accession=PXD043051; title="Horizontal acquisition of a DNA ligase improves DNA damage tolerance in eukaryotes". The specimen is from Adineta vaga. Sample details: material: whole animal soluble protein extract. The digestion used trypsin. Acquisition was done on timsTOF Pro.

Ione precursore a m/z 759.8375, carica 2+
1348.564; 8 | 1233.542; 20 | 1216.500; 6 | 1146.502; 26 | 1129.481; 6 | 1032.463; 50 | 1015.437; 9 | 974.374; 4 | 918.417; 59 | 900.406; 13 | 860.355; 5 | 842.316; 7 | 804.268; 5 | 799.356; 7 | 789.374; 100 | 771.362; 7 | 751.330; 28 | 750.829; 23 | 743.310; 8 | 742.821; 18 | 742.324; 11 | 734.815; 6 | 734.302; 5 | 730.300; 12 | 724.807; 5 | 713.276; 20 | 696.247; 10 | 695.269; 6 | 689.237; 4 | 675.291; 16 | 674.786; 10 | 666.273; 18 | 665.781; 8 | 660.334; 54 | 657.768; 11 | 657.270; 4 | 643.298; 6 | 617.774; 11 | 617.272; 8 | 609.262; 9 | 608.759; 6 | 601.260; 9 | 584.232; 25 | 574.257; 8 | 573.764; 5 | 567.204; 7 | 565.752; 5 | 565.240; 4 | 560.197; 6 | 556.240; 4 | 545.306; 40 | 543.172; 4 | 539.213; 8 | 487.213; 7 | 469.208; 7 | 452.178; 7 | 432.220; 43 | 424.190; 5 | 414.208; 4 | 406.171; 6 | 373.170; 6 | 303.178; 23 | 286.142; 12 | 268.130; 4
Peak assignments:
  303.18 y2 +QR
  432.22 y3 +E
  545.31 y4 +L
  660.33 y5 +D
  789.37 y6 +Q(+0.98)
  918.42 y7 +E
  1032.46 y8 +N
  1146.50 y9 +N
  573.76 y9^2+
  1233.54 y10 +S
  617.27 y10^2+
  1348.56 y11 +D
  674.79 y11^2+
  286.14 b3 +GLD
  373.17 b4 +S
  487.21 b5 +N
  601.26 b6 +N
  730.30 b7 +E
  974.37 b9 +Q(+0.98)D
  1216.50 b11 +LE
  414.21 y3-H2O
  643.30 y5-NH3
  771.36 y6-H2O
  900.41 y7-H2O
  1015.44 y8-NH3
  1129.48 y9-NH3
  565.24 y9-NH3^2+
  608.76 y10-NH3^2+
  665.78 y11-H2O^2+
  666.27 y11-NH3^2+
  268.13 b3-H2O
  469.21 b5-H2O
  584.23 b6-NH3
  713.28 b7-NH3
  842.32 b8-NH3
  750.83 precursor-H2O^2+
  751.33 precursor-NH3^2+
  617.77 y10^2+ iso1
Rank 1: GLDSNNEQ(+0.98)DLEQR
Estimated confidence: confident, 99%
Mods: deamidation on Q8 | Theoretical neutral mass: 1517.6594 Da | Precursor error: +0.7 ppm | Matched intensity: 79% | Precursor neutral mass: 1517.660 Da